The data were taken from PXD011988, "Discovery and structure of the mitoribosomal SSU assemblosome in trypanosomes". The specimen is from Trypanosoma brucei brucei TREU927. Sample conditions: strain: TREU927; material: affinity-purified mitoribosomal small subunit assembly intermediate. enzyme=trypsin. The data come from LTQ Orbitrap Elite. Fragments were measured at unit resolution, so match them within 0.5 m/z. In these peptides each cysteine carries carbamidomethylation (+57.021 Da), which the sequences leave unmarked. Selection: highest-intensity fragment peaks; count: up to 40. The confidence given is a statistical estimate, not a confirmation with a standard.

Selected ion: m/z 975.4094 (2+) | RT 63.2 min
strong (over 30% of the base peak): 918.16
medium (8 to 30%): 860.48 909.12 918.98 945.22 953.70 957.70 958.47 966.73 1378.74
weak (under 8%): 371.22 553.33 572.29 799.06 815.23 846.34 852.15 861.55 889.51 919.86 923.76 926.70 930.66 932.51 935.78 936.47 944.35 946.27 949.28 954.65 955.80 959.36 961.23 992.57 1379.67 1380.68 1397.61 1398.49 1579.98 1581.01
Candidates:
* DGFTEGSLEYFESQYR and a sodium ion in place of a proton (+21.982 Da), position not fixed by the fragments, 40%
Observed mass: 1948.804 Da
Interpreted peaks: 918.16 [y15(2+)] | 958.47 [b9] | 966.73 [precursor-18(2+)] | 909.12 [y15-18(2+)] | 1378.74 [y11] | 992.57 [y7] | 553.33 [y4] | 1397.61 [b12] | 1398.49 [b12 isotope] | 572.29 [b5] | 959.36 [b9 isotope] | 889.51 [y14(2+)]